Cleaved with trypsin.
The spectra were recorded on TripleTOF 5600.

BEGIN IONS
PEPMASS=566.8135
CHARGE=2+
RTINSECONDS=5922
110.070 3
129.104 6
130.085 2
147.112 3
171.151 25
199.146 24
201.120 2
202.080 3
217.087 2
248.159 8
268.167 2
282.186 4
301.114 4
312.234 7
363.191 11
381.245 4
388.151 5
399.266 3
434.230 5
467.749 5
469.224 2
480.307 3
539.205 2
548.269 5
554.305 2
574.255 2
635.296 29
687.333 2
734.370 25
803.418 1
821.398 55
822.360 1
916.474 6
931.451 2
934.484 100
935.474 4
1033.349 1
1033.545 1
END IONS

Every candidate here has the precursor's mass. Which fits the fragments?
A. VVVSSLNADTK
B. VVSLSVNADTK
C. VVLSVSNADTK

The peptide is VVLSVSNADTK (C).

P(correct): 99%
Assigned peaks: 129.104 is y1-H2O; 130.085 is y1-NH3; 147.112 is y1; 171.151 is a2; 199.146 is b2; 248.159 is y2; 301.114 is internal NAD; 312.234 is b3; 363.191 is y3; 381.245 is b4-H2O; 399.266 is b4; 434.230 is y4; 467.749 is y9^2; 548.269 is y5; 635.296 is y6; 734.370 is y7; 821.398 is y8; 916.474 is y9-H2O; 934.484 is y9; 1033.545 is y10